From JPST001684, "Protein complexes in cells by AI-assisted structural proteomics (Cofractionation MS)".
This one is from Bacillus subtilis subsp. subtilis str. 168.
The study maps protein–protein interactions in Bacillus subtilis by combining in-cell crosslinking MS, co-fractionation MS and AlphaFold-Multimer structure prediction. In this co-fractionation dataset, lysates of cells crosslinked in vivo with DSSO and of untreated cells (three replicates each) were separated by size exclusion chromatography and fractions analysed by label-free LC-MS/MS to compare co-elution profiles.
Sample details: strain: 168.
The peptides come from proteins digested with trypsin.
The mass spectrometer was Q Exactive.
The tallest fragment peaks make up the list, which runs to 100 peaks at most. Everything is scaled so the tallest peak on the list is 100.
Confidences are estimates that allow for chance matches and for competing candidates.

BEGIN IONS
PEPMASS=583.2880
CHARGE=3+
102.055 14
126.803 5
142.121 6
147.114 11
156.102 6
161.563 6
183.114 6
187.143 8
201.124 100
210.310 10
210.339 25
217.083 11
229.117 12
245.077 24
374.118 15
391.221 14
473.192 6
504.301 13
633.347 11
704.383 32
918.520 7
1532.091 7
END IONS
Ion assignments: y1 147.114, y3 391.221, y4 504.301, y5 633.347, y6 704.383, y8 918.520, b2 229.117, b4 473.192, a2 201.124, internal-DE-CO 217.083, internal-DE 245.077, internal-DEE 374.118, immonium E 102.055
Match: DIDEEVETLAELTE[+14.0157]K
Probability correct: 0.85
Alternatives: none
PTMs: methylation on E14
Elemental formula: C74H122N16O32
Monoisotopic mass: 1746.8411 Da
Precursor mass error: +0.6 ppm
Source protein: Trigger factor (tig, P80698)
Protein positions: 257-271
Taxon: Bacillus subtilis
Observed mass: 1746.842 Da
Order not fixed by the main ion series: D1-I2, D3-E4, E5-E7, T8-L9, T13-E14